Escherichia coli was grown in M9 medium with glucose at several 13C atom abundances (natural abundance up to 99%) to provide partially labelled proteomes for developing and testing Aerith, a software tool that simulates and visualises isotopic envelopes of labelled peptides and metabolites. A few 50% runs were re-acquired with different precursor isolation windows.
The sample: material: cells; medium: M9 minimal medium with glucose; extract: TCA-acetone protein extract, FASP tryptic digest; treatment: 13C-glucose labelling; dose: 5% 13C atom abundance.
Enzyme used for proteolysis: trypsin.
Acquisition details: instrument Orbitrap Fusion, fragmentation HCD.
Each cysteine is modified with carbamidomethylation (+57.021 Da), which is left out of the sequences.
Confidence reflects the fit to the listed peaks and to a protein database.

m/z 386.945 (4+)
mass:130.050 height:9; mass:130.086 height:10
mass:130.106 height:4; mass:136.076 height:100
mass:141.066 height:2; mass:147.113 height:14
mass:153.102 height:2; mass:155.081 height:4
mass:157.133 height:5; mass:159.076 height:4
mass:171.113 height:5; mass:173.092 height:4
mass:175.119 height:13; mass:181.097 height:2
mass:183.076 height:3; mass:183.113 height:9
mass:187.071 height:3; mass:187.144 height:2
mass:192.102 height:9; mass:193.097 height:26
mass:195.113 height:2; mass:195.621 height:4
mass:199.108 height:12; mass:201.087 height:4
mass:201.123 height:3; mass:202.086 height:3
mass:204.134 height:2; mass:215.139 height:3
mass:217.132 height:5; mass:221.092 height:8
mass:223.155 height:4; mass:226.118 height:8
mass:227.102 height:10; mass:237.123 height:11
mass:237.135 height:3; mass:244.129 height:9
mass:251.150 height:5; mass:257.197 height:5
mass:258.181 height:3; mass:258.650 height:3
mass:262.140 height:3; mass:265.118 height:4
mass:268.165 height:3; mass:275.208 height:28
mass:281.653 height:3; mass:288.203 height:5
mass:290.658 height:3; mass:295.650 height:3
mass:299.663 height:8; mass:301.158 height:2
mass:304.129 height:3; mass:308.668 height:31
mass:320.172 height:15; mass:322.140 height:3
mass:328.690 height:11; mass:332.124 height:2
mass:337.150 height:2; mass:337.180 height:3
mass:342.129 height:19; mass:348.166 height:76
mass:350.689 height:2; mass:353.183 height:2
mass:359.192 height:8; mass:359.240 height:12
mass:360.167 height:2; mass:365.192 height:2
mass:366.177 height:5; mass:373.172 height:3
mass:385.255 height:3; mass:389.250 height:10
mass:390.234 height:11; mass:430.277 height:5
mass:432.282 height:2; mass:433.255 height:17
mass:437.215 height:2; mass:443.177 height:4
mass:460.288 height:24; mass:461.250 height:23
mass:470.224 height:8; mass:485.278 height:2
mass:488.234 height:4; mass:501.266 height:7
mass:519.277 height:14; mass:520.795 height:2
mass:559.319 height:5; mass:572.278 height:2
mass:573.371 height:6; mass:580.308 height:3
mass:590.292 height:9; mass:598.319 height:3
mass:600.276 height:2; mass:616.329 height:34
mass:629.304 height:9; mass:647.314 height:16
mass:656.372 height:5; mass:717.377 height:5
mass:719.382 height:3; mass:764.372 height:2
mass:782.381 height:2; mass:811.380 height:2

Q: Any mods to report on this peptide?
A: No modifications to list.

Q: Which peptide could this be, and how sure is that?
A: {"EVHIEGYTPEDKK": "very strong, 99%"}

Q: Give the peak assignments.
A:
| m/z | ion |
|---|---|
| 136.076 | Imm-Y |
| 348.166 | b3-H2O+ |
| 616.329 | y5+ |
| 308.668 | y5++ |
| 275.208 | y2+ |
| 193.097 | int GY-CO |
| 461.250 | b4-H2O+ |
| 342.129 | int PED |
| 647.314 | b6-H2O+ |
| 147.113 | y1+ |
| 519.277 | y4+ |
| 199.108 | int TP |
| 237.123 | int YT-CO |
| 390.234 | y3+ |
| 227.102 | int PE |
| 130.086 | y1-NH3+ |
| 590.292 | y10++ |
| 244.129 | int DK |
| 359.192 | y6++ |
| 470.224 | int PEDK |
| 299.663 | y5-H2O++ |
| 221.092 | int GY |
| 501.266 | y4-H2O+ |
| 717.377 | y6+ |
| 251.150 | int HI |
| 171.113 | int TP-CO |
| 366.177 | b3+ |
| 257.197 | y2-H2O+ |
| 223.155 | int HI-CO |
| 265.118 | int YT |
| 159.076 | int EG-CO |
| 443.177 | int TPED |
| 195.621 | y3++ |
| 237.135 | int VH |
| 373.172 | int EDK |
| 187.071 | int EG |
| 304.129 | int GYT-H2O |
| 598.319 | y5-H2O+ |
| 258.181 | y2-NH3+ |
| 322.140 | int GYT |
| 201.123 | a2+ |
| 295.650 | b5-H2O++ |
| 181.097 | int TP-H2O |
| 437.215 | int HIEG |